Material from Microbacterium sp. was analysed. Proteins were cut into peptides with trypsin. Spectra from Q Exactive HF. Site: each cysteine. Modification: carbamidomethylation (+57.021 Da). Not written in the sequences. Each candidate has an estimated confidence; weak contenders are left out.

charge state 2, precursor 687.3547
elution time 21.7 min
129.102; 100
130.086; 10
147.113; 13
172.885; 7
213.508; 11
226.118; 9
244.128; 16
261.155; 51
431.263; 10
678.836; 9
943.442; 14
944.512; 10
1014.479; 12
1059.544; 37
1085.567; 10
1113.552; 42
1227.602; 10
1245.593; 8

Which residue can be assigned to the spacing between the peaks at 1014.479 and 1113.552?
The two peaks differ by 99.073; this matches valine (V), residue mass 99.068.

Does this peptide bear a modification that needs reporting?
No.

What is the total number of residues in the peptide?
It contains 12 residues.

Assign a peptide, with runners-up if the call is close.
  GEKDELRDAVNK	confident

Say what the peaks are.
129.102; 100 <y1-H2O>
130.086; 10 <y1-NH3>
147.113; 13 <y1>
172.885; 7 <?>
213.508; 11 <?>
226.118; 9 <?>
244.128; 16 <y2-NH3>
261.155; 51 <y2>
431.263; 10 <y4>
678.836; 9 <parent-NH3^2>
943.442; 14 <b8>
944.512; 10 <y8>
1014.479; 12 <b9>
1059.544; 37 <y9>
1085.567; 10 <?>
1113.552; 42 <b10>
1227.602; 10 <b11>
1245.593; 8 <?>

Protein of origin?
Basic amino acid ABC transporter substrate-binding protein (PWF71_03775, A0AAJ6ARF5, Microbacterium maritypicum), residues 239 to 250 (shared; other genes: 3).

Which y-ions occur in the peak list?
y1, y2, y4, y8 and y9.

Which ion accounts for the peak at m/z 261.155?
Identity of m/z 261.155: y2 - the last 2 residues (NK), charge 1+.